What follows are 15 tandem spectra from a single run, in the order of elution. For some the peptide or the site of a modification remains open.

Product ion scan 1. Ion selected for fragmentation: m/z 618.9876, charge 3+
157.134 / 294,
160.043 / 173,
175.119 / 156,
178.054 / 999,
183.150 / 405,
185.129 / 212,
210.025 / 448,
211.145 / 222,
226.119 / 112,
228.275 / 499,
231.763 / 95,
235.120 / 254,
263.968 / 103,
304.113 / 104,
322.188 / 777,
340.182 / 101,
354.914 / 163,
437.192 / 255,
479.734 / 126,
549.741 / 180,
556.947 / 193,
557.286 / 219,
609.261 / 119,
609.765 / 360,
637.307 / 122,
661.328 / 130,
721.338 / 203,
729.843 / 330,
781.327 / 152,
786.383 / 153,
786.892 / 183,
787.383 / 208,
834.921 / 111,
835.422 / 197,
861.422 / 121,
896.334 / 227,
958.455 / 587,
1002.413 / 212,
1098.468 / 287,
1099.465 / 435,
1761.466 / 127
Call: IAPLEQDKPAEQQTER picked at isotope +2 (confidence 90%)
Matched intensity: 29%
Fragment matches: 175.119 is y1+ +R | 661.328 is y5+ | 861.422 is y7+ +AE | 958.455 is y8+ +P | 479.734 is y8++ | 729.843 is y12++ | 786.383 is y13++ +L | 834.921 is y14++ +P | 556.947 is y14+++ | 185.129 is b2+ +IA | 721.338 is y12-NH3++ | 157.134 is a2+ | 557.286 is y14+++ isotope | 835.422 is y14++ isotope

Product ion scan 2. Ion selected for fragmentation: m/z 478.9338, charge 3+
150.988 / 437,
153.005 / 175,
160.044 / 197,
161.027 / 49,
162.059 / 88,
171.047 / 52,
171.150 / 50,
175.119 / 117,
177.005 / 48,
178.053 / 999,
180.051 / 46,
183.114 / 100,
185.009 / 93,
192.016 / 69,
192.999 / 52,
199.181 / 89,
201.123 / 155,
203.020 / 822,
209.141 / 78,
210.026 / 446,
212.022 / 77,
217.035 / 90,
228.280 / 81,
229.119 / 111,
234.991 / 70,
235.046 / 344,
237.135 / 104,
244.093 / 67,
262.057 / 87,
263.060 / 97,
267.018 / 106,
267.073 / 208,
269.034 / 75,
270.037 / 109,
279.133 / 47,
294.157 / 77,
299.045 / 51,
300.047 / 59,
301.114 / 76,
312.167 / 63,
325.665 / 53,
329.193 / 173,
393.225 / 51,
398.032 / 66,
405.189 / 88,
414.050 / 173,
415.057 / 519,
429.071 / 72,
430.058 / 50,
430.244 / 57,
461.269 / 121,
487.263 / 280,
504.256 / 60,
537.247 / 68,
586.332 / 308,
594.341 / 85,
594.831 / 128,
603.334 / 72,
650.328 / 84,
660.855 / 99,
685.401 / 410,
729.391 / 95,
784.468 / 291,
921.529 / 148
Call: LDQGVHVVVGTPGR picked at isotope +1 (confidence 99%)
Matched intensity: 30%
From protein: Eukaryotic initiation factor 4A (LOC112462002, A0A6J1QQK2)
Fragment matches: 175.119 is y1+ +R | 329.193 is y3+ +PG | 430.244 is y4+ +T | 487.263 is y5+ +G | 586.332 is y6+ +V | 685.401 is y7+ +V | 784.468 is y8+ +V | 921.529 is y9+ +H | 461.269 is y9++ | 660.855 is y13++ | 229.119 is b2+ +LD | 650.328 is b6+ | 325.665 is b6++ | 312.167 is y3-NH3+ | 594.341 is y12-H2O++ | 594.831 is y12-NH3++ | 201.123 is a2+ | 294.157 is internal GVH | 301.114 is internal DQG | 393.225 is internal GVHV

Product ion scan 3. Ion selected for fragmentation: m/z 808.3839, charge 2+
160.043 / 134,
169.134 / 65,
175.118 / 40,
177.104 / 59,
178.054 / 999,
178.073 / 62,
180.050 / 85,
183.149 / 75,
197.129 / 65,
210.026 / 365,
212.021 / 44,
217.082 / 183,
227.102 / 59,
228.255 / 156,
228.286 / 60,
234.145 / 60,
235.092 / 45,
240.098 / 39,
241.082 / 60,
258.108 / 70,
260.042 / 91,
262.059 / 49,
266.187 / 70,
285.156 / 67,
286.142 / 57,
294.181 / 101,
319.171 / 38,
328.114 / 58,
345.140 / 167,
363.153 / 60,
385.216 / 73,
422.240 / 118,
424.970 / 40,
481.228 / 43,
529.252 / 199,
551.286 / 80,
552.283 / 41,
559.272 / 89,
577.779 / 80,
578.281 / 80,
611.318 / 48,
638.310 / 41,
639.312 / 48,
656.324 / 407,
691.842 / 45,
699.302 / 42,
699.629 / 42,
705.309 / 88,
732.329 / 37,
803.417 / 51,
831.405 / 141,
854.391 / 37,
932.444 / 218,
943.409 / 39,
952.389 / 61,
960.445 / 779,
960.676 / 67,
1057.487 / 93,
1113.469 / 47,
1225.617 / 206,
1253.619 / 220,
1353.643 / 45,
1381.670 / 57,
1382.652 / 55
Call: IDRPEGYEPPVQES (confidence 99%)
Matched intensity: 49%
From protein: Small ribosomal subunit protein eS1 (LOC112458254, A0A6J1Q5T3)
Fragment matches: 235.092 is y2+ +ES | 363.153 is y3+ +Q | 559.272 is y5+ +PV | 656.324 is y6+ +P | 385.216 is b3+ +IDR | 611.318 is b5+ +PE | 831.405 is b7+ +GY | 960.445 is b8+ +E | 1057.487 is b9+ +P | 529.252 is b9++ | 577.779 is b10++ +P | 1253.619 is b11+ +V | 1381.670 is b12+ +Q | 217.082 is y2-H2O+ | 345.140 is y3-H2O+ | 638.310 is y6-H2O+ | 943.409 is b8-NH3+ | 932.444 is a8+ | 1225.617 is a11+ | 294.181 is internal PPV | 422.240 is internal PPVQ | 551.286 is internal PPVQE | 578.281 is b10++ isotope

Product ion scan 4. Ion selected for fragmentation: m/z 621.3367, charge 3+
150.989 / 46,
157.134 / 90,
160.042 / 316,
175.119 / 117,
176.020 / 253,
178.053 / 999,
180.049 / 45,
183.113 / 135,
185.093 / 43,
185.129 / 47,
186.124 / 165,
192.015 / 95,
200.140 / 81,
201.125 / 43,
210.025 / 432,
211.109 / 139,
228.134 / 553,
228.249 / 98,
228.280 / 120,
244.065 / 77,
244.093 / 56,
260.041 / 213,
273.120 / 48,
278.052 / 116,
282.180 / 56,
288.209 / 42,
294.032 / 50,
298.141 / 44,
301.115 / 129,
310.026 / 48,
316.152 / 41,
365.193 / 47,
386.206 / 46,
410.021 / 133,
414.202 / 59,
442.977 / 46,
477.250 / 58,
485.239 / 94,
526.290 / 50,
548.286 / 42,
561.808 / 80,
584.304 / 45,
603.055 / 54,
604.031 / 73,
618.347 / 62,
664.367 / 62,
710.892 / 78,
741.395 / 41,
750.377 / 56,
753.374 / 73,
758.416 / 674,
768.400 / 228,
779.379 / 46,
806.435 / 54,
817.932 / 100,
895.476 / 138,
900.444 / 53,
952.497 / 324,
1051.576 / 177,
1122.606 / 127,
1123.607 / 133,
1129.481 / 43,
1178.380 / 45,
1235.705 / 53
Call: LNVN[Deamidated]GGAIAVGHPLAASGSR (confidence 90%)
Matched intensity: 43%
From protein: 3-ketoacyl-CoA thiolase, mitochondrial (LOC112452516, A0A6J1PH02)
Fragment matches: 175.119 is y1+ +R | 477.250 is y5+ | 548.286 is y6+ +A | 758.416 is y8+ +PL | 895.476 is y9+ +H | 952.497 is y10+ +G | 1051.576 is y11+ +V | 526.290 is y11++ | 1122.606 is y12+ +A | 561.808 is y12++ | 1235.705 is y13+ +I | 618.347 is y13++ | 710.892 is y16++ +GGA | 768.400 is y17++ +N[Deamidated] | 817.932 is y18++ +V | 228.134 is b2+ +LN | 741.395 is y8-NH3+ | 211.109 is b2-NH3+ | 200.140 is a2+ | 282.180 is internal PLA | 301.115 is internal N[Deamidated]GGA | 365.193 is internal AVGH | 1123.607 is y12+ isotope

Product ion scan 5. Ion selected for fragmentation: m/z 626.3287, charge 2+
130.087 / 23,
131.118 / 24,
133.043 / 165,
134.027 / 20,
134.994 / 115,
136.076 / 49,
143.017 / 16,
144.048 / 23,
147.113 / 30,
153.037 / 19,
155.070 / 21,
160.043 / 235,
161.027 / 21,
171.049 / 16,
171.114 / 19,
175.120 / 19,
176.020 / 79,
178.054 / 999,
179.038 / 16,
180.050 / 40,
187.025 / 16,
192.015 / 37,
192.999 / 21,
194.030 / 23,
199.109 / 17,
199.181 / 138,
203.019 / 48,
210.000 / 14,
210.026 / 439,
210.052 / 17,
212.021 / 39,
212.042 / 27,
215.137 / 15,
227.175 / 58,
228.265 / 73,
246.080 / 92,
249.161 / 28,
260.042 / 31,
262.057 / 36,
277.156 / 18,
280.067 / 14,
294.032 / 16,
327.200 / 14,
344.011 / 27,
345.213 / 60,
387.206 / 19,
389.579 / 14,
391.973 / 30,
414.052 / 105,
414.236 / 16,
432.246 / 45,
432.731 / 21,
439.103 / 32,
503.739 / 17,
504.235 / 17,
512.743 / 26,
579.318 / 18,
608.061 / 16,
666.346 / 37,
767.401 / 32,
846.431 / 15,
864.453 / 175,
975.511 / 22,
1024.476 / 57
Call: ILC[Carbamidomethyl]PTSFSPTK picked at isotope +1 (confidence 99%)
Matched intensity: 25%
Fragment matches: 147.113 is y1+ +K | 345.213 is y3+ +PT | 432.246 is y4+ +S | 579.318 is y5+ +F | 666.346 is y6+ +S | 767.401 is y7+ +T | 864.453 is y8+ +P | 432.731 is y8++ | 1024.476 is y9+ +C[Carbamidomethyl] | 512.743 is y9++ | 227.175 is b2+ +IL | 387.206 is b3+ +C[Carbamidomethyl] | 130.087 is y1-NH3+ | 327.200 is y3-H2O+ | 414.236 is y4-H2O+ | 846.431 is y8-H2O+ | 503.739 is y9-H2O++ | 504.235 is y9-NH3++ | 199.181 is a2+ | 133.043 is imm(C(cam))

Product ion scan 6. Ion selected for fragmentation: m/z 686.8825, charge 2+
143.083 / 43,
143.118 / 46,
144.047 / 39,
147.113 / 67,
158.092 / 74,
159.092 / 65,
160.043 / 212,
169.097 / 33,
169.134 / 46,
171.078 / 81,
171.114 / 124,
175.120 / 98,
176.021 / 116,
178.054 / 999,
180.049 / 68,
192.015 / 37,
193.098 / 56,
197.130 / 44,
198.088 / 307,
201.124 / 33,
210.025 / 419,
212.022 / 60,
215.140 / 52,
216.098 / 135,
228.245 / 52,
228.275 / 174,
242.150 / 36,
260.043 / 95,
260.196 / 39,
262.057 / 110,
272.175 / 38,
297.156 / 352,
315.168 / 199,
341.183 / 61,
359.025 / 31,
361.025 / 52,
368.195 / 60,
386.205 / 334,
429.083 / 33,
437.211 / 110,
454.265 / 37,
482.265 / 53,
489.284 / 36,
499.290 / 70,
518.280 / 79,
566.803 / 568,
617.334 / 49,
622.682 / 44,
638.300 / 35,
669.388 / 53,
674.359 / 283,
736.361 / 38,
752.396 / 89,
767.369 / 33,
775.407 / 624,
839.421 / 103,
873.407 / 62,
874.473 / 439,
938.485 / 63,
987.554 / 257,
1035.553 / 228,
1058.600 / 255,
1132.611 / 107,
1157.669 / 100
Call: [Carbamidomethyl]-GTVALVTGGASGLGR (confidence 45%)
Fragment matches: 175.120 is y1+ +R | 489.284 is y5+ | 617.334 is y7+ +GA | 674.359 is y8+ +G | 775.407 is y9+ +T | 874.473 is y10+ +V | 987.554 is y11+ +L | 1058.600 is y12+ +A | 1157.669 is y13+ +V | 216.098 is b2+ +[Carbamidomethyl]-GT | 315.168 is b3+ +V | 386.205 is b4+ +A | 499.290 is b5+ +L | 158.092 is y1-NH3+ | 198.088 is b2-H2O+ | 297.156 is b3-H2O+ | 368.195 is b4-H2O+ | 143.118 is internal VA-CO | 171.114 is internal VA | 201.124 is internal TV

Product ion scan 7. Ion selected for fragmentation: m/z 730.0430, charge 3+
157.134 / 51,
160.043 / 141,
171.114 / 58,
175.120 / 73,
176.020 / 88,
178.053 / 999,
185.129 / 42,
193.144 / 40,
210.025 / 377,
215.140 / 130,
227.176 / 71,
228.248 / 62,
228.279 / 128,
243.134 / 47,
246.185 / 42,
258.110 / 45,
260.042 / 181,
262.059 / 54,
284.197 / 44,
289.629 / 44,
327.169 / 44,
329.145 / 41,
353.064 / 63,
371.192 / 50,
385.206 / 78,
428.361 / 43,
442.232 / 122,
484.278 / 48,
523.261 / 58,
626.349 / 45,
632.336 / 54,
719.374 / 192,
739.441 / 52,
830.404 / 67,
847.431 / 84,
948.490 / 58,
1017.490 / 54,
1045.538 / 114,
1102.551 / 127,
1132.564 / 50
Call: IAQEIIAVSC[Carbamidomethyl]GPTQSQDTIR picked at isotope +1 (confidence 99%)
Matched intensity: 32%
Fragment matches: 175.120 is y1+ +R | 632.336 is y5+ | 719.374 is y6+ +S | 847.431 is y7+ +Q | 948.490 is y8+ +T | 1045.538 is y9+ +P | 523.261 is y9++ | 1102.551 is y10+ +G | 185.129 is b2+ +IA | 442.232 is b4+ +QE | 739.441 is b7+ +IIA | 830.404 is y7-NH3+ | 157.134 is a2+ | 284.197 is internal IAV | 327.169 is internal PTQ | 329.145 is internal AQE | 371.192 is internal QEI | 484.278 is internal QEII

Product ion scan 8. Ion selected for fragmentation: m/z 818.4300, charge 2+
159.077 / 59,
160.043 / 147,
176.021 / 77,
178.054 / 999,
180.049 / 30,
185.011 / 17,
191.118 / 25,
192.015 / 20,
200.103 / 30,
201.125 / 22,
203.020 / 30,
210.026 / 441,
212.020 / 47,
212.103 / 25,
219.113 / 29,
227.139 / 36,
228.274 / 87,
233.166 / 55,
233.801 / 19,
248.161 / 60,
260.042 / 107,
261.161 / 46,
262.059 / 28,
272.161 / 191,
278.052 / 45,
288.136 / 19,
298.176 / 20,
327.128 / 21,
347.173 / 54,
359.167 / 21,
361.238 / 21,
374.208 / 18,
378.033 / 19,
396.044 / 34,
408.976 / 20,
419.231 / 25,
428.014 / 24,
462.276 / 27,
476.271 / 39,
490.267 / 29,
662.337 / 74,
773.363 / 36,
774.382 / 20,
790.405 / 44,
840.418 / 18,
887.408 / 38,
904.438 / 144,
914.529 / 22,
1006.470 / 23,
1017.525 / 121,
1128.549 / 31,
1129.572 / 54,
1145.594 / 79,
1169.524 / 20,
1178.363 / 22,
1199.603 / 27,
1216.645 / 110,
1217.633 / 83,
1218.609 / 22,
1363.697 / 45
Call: SALFAQINQGEDITK picked at isotope +1 (confidence 99%)
Matched intensity: 27%
Fragment matches: 248.161 is y2+ +TK | 476.271 is y4+ +DI | 662.337 is y6+ +GE | 790.405 is y7+ +Q | 904.438 is y8+ +N | 1017.525 is y9+ +I | 1145.594 is y10+ +Q | 1363.697 is y12+ +FA | 159.077 is b2+ +SA | 272.161 is b3+ +L | 419.231 is b4+ +F | 490.267 is b5+ +A | 773.363 is y7-NH3+ | 887.408 is y8-NH3+ | 1128.549 is y10-NH3+ | 1199.603 is y11-NH3+ | 462.276 is a5+ | 347.173 is internal FAQ

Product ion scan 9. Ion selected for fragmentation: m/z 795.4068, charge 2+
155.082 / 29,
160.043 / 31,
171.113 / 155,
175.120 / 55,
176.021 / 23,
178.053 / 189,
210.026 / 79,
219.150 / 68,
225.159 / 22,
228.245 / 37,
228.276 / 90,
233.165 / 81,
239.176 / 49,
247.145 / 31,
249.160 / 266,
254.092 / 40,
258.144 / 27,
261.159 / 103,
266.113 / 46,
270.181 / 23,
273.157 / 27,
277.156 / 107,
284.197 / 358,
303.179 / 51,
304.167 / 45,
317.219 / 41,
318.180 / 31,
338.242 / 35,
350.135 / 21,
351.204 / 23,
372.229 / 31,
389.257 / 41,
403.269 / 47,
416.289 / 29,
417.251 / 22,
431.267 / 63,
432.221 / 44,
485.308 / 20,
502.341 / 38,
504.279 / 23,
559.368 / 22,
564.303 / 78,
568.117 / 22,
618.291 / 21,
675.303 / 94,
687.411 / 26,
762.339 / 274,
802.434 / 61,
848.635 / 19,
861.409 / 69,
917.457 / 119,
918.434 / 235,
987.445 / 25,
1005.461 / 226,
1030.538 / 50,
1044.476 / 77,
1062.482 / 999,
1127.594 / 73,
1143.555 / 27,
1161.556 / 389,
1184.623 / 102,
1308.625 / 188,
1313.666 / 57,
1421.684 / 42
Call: LYEGPLDDEAAVGIK (confidence 99%)
Matched intensity: 17%
Fragment matches: 317.219 is y3+ +GIK | 416.289 is y4+ +V | 687.411 is y7+ +EAA | 802.434 is y8+ +D | 917.457 is y9+ +D | 1030.538 is y10+ +L | 1127.594 is y11+ +P | 564.303 is y11++ | 1184.623 is y12+ +G | 1313.666 is y13+ +E | 277.156 is b2+ +LY | 249.160 is a2+

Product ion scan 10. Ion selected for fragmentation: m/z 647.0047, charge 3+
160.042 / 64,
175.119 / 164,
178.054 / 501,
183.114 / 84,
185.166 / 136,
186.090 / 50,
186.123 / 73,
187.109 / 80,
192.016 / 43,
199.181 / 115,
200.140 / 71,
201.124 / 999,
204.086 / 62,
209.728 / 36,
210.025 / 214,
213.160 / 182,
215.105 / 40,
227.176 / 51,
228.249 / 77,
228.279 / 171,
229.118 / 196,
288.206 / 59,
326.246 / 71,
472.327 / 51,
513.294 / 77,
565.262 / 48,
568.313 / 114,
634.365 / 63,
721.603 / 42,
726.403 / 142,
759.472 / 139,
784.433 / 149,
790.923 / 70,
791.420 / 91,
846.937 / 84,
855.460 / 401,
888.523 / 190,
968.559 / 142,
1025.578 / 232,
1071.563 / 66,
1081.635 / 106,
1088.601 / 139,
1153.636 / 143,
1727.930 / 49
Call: DLEEANIQHESSLAILR picked at isotope +1 (confidence 99%)
Matched intensity: 55%
Fragment matches: 175.119 is y1+ +R | 288.206 is y2+ +L | 472.327 is y4+ +AI | 759.472 is y7+ +SSL | 888.523 is y8+ +E | 1025.578 is y9+ +H | 513.294 is y9++ | 1153.636 is y10+ +Q | 726.403 is y13++ +ANI | 790.923 is y14++ +E | 855.460 is y15++ +E | 229.118 is b2+ +DL | 568.313 is y10-H2O++ | 846.937 is y15-NH3++ | 201.124 is a2+ | 199.181 is internal IL-CO | 227.176 is internal IL | 791.420 is y14++ isotope

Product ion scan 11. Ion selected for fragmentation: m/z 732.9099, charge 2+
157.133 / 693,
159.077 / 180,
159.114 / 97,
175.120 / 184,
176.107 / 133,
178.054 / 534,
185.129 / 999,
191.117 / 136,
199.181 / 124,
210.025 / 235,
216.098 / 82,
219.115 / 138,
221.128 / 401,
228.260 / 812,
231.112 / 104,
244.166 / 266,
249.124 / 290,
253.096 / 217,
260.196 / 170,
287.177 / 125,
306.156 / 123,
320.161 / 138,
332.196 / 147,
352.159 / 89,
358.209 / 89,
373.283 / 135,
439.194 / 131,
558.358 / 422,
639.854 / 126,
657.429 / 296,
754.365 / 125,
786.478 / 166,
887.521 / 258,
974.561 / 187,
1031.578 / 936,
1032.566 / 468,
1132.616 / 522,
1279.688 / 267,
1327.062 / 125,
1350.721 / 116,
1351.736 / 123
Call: IAFTGSTEVGQLIK picked at isotope +1 (confidence 99%)
Matched intensity: 61%
Fragment matches: 260.196 is y2+ +IK | 373.283 is y3+ +L | 558.358 is y5+ +GQ | 657.429 is y6+ +V | 786.478 is y7+ +E | 887.521 is y8+ +T | 974.561 is y9+ +S | 1031.578 is y10+ +G | 1132.616 is y11+ +T | 1279.688 is y12+ +F | 1350.721 is y13+ +A | 185.129 is b2+ +IA | 332.196 is b3+ +F | 157.133 is a2+ | 159.077 is internal TG | 191.117 is internal AF-CO | 219.115 is internal AF | 221.128 is internal FT-CO | 231.112 is internal FT-H2O | 249.124 is internal FT | 320.161 is internal AFT

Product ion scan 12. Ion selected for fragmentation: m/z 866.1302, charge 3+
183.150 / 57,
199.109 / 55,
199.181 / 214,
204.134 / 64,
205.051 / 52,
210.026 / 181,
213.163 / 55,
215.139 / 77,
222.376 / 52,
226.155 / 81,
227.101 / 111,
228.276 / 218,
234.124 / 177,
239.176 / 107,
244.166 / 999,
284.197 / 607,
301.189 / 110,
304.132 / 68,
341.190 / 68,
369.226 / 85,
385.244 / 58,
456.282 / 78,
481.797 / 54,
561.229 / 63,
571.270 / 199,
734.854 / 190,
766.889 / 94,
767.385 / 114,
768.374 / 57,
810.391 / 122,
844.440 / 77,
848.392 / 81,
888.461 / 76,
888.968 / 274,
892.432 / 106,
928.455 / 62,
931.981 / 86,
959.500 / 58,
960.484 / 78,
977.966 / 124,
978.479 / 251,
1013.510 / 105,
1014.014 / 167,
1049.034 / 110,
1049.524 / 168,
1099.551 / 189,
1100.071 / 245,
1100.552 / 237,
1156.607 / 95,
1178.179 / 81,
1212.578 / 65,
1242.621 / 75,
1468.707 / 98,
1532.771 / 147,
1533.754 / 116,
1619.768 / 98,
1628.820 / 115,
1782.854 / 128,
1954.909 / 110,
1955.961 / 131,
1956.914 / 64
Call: GILITAYSPLGSPDRPWAKPDDPK picked at isotope +2 (confidence 90%)
Matched intensity: 35%
From protein: NADP-dependent oxidoreductase domain-containing protein (DBV15_00782, A0A4S2KPW6)
Fragment matches: 244.166 is y2+ +PK | 571.270 is y5+ +PDD | 888.461 is y16++ | 931.981 is y17++ +S | 1013.510 is y18++ +Y | 1049.034 is y19++ +A | 1099.551 is y20++ +T | 284.197 is b3+ +GIL | 226.155 is y2-H2O+ | 888.968 is y16++ isotope | 1014.014 is y18++ isotope

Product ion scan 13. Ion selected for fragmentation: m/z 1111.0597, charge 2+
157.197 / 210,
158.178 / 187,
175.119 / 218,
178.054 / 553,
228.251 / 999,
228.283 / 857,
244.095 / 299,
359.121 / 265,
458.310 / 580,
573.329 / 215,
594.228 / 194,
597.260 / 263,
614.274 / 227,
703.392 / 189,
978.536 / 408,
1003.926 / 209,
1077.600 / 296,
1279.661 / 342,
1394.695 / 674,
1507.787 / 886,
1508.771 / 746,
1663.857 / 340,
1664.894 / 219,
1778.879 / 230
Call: VVNEDGVIDSDVYIEDGIIR picked at isotope +1 (confidence 99%)
Matched intensity: 55%
From protein: dihydropyrimidinase (LOC112467253, A0A6J1RA30)
Fragment matches: 175.119 is y1+ +R | 458.310 is y4+ +GII | 573.329 is y5+ +D | 978.536 is y8+ +YIE | 1077.600 is y9+ +V | 1279.661 is y11+ +SD | 1394.695 is y12+ +D | 1507.787 is y13+ +I | 1663.857 is y15+ +GV | 1778.879 is y16+ +D | 614.274 is b6+ | 597.260 is b6-NH3+ | 244.095 is internal NE | 359.121 is internal NED

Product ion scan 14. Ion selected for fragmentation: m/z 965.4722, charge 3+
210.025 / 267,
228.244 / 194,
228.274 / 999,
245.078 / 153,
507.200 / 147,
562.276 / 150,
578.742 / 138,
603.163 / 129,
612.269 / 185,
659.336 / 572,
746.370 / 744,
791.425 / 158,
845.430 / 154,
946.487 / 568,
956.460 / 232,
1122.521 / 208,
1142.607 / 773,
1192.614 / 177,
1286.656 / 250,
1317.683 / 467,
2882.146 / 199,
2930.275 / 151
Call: GIGFDATC[Carbamidomethyl]SLVAVDEAGSPVTVSPTGQEK picked at isotope +2 (confidence 90%)
Matched intensity: 48%
Fragment matches: 562.276 is y5+ | 659.336 is y6+ +P | 746.370 is y7+ +S | 845.430 is y8+ +V | 946.487 is y9+ +T | 1142.607 is y11+ +PV | 1286.656 is y13+ +GS | 245.078 is internal DE

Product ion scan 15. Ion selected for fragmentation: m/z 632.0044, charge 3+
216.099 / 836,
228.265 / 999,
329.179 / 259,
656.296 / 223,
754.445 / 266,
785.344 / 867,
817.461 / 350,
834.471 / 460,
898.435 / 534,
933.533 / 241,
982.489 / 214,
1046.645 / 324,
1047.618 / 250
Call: [Carbamidomethyl]-RPTDEELLELYALFK (confidence 35%)
Fragment matches: 754.445 is y6+ | 656.296 is b5+ | 785.344 is b6+ +E | 898.435 is b7+ +L

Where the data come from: Organism: Temnothorax nylanderi. Haemolymph in ammonium bicarbonate, reduced (DTT), alkylated (iodoacetamide), LysC/trypsin digested, C18 StageTip; nanoLC 50 cm C18, 90 min gradient, Orbitrap Exploris 480 Top20 DDA with HCD. Protein digestion was performed with trypsin. The technique used to fragment the peptides was HCD.